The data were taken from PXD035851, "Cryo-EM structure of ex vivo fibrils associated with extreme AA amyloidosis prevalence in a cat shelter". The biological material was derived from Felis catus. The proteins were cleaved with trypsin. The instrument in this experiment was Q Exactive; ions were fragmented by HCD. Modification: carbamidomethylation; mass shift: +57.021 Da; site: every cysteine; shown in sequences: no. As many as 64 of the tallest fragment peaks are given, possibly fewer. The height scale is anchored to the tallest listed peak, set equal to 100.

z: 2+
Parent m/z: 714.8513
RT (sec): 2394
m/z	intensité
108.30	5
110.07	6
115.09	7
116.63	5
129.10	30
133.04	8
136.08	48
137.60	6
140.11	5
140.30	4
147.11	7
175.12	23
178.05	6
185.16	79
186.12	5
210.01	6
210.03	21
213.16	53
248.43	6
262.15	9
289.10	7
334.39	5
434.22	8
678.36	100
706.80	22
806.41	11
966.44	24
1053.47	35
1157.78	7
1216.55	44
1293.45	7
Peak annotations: 175.12 [y1 +R], 262.15 [y2 +S], 678.36 [y6], 806.41 [y7 +Q], 966.44 [y8 +C], 1053.47 [y9 +S], 1216.55 [y10 +Y], 213.16 [b2 +IV], 185.16 [a2], 289.10 [internal CQ], 133.04 [imm(C(cam))], 136.08 [imm(Y)]
Hits:
- IVYSCQPGYVSR (prob. 99%)
Formula: C63H97N17O19S; Monoisotopic mass: 1427.6867 Da; Mass error: +0.9 ppm; Bonds covered: 7 of 11; Taxon: Felis catus; Neutral mass: 1427.688 Da